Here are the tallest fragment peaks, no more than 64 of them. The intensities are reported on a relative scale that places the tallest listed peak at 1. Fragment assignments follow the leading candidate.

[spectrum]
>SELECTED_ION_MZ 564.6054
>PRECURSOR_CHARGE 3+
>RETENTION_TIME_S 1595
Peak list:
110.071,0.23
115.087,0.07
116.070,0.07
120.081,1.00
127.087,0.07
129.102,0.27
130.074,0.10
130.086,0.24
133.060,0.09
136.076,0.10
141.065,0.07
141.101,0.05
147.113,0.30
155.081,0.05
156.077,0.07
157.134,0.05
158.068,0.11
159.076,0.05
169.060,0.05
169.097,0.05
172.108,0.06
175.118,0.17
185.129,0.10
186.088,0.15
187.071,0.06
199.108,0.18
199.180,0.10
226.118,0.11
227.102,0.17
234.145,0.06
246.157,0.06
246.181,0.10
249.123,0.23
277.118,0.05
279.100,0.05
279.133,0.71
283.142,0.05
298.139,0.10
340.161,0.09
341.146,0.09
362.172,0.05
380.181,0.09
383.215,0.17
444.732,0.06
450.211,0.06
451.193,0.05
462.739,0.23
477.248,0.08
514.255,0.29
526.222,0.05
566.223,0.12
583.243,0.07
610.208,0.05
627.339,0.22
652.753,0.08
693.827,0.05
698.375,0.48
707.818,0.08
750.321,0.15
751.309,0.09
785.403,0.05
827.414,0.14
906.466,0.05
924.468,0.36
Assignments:
175.118: y1+
246.157: y2+
383.215: y3+
514.255: y4+
627.339: y5+
698.375: y6+
827.414: y7+
924.468: y8+
462.739: y8++
186.088: b2+
340.161: b4+
583.243: b6+
906.466: y8-H2O+
169.060: b2-NH3+
450.211: b5-H2O+
451.193: b5-NH3+
566.223: b6-NH3+
750.321: b8-H2O+
751.309: b8-NH3+
283.142: internal GPQ
298.139: internal PEA
341.146: internal PQD
526.222: internal PQDAN
110.071: imm H
Peptide: QGGPQDANPEAIMHAR
ID confidence: 99%
PTMs: none
Mass error: +5.8 ppm
Intensity explained: 39%
Bonds covered: 11 of 15
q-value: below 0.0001
Order not fixed by the main ion series: Q1-G2, G3-P4, Q5-D6, A7-N8

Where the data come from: The peptides result from digestion with trypsin. Run on Q Exactive, fragmented with HCD.